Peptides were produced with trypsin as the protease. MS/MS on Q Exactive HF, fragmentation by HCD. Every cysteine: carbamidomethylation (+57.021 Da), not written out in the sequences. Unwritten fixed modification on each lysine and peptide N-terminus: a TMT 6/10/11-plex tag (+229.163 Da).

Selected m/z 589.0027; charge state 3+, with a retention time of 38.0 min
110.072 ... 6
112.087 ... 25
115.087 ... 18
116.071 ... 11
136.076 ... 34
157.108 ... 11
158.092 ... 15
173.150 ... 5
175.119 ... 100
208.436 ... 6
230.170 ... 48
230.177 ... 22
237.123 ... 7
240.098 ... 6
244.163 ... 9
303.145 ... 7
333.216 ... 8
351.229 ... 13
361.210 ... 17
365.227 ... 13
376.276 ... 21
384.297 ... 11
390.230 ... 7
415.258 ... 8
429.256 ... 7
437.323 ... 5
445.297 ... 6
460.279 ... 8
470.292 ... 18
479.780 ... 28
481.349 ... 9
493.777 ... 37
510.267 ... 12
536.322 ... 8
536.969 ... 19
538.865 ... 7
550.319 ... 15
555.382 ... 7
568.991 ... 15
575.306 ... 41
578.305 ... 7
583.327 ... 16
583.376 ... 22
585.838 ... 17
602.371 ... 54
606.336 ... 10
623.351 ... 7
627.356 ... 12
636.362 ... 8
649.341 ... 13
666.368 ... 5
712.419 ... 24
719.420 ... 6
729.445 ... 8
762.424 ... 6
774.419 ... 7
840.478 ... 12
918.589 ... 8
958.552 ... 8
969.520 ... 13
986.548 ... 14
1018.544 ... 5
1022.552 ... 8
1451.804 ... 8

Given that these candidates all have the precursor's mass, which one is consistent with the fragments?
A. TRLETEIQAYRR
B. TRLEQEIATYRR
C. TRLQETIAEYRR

TRLEQEIATYRR, listed as B. b and y ions that find a matching peak: 5 for A, 12 for B and 7 for C.

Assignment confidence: 99%
Peak assignments: 175.119 [y1] | 666.368 [y5] | 390.230 [y6^2] | 244.163 [b2^2] | 729.445 [b4] | 365.227 [b4^2] | 429.256 [b5^2] | 986.548 [b6] | 493.777 [b6^2] | 550.319 [b7^2] | 585.838 [b8^2] | 636.362 [b9^2] | 157.108 [y1-H2O] | 158.092 [y1-NH3] | 578.305 [y4-NH3] | 649.341 [y5-NH3] | 762.424 [y6-NH3] | 1018.544 [y8-H2O] | 510.267 [y8-NH3^2] | 470.292 [b2-NH3] | 583.376 [b3-NH3] | 712.419 [b4-NH3] | 840.478 [b5-NH3] | 969.520 [b6-NH3] | 627.356 [b9-H2O^2] | 958.552 [a6] | 583.327 [precursor-NH3^3] | 112.087 [immonium R-NH3] | 136.076 [immonium Y] | 230.170 [cleaved tag]